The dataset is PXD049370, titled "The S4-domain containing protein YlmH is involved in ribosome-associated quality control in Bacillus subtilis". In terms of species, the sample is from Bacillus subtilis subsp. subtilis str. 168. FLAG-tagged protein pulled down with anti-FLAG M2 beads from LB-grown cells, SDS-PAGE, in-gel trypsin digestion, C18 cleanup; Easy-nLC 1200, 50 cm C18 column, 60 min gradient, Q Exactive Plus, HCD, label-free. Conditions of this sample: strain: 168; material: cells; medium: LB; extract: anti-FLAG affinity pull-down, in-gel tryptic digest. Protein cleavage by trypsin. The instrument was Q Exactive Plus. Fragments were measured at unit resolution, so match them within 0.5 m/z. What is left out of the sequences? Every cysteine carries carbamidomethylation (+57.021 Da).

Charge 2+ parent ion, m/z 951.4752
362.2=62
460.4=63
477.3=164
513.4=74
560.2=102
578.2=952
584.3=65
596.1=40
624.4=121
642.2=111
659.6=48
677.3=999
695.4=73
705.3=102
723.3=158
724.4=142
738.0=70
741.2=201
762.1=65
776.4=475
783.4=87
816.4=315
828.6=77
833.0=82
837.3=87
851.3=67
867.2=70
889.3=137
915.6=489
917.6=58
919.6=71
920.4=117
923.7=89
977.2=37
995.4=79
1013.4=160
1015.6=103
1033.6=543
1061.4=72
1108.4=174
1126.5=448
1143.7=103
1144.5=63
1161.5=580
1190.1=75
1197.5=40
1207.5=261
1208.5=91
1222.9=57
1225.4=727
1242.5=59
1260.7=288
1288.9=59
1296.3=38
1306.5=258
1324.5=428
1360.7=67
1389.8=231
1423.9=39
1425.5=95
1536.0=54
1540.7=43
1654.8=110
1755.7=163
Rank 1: [+42.0106]-EVNQEVQSGLVVTDNTK
Confidence: good
Modified residues: acetylation on the N-terminus
Elemental formula: C79H132N22O32
Calculated mass: 1900.9378 Da
Matched intensity: 77%
Protein match: Methyl-accepting chemotaxis protein McpB (mcpB, P39215)
Protein's organism: Bacillus subtilis
Neutral mass: 1900.936 Da
Stretches of unproven order: E1-V2, N3-Q4, S8-G9
Assignments:
362.2  y3
477.3  y4
513.4  b4
560.2  y5-H2O
578.2  y5
624.4  b5-H2O
642.2  b5
677.3  y6
695.4  y13 2+
723.3  b6-H2O
741.2  b6
776.4  y7
816.4  y15 2+
851.3  b7-H2O
889.3  y8
995.4  b9-H2O
1013.4  b9
1015.6  y10-H2O
1033.6  y10
1108.4  b10-H2O
1126.5  b10
1161.5  y11
1197.5  a11
1207.5  b11-H2O
1225.4  b11
1260.7  y12
1306.5  b12-H2O
1324.5  b12
1389.8  y13
1425.5  b13
1540.7  b14
1654.8  b15
1755.7  b16